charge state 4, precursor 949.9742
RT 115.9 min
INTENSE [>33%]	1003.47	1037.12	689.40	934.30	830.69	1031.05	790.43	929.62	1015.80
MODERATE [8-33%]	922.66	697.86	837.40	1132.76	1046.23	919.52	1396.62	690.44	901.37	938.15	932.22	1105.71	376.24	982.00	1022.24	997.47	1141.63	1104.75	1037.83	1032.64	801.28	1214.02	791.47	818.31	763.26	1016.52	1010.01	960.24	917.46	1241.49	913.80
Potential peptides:
1. [TMT6plex]-MVDENC[Carbamidomethyl]VGFDHTVK[TMT6plex]PVSDM[Oxidation]ELETPTDK[TMT6plex] [0.90]
Modified residues: a TMT 6/10/11-plex tag on the N-terminus, carbamidomethylation on C6, a TMT 6/10/11-plex tag on K14, oxidation on M19 and a TMT 6/10/11-plex tag on K27
Chemical formula: C154[13C]12H265N36[15N]3O55S3
Theoretical neutral mass: 3795.8614 Da
Mass error: +1.7 ppm
Intensity explained: 57%
Bonds covered: 11 of 26
From protein: Multifunctional protein CAD (CAD, P27708)
Location: 782-808
Species: Homo sapiens
Neutral mass: 3795.868 Da
Fragment ions:
376.24: y1
689.40: y4
690.44: y4+i
697.86: b14^3
763.26: b16^3
790.43: y5
791.47: y5+i
801.28: y17^3 or b5-NH3
818.31: b5
830.69: b18^3
919.52: y6
922.66: b20^3
1003.47: b22^3
1032.64: y7 or y14^2
1037.12: b23^3 or b14-H2O^2
1046.23: b14^2
1132.76: y16^2
1396.62: b10

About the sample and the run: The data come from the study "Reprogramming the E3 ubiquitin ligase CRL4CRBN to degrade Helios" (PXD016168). The sample under study is from Homo sapiens. Conditions of this sample: run type: fraction series; strain: Jurkat; material: cells; health: T-cell acute lymphoblastic leukemia cell line; time: 4 hours; tmt channels: vehicle (DMSO) x3, ALV1 1 µM, ALV2 1 µM; fraction: 7. The proteins were cleaved with trypsin. MS/MS on Orbitrap Fusion Lumos, fragmentation by CID. Fragments were measured at unit resolution, so match them within 0.5 m/z.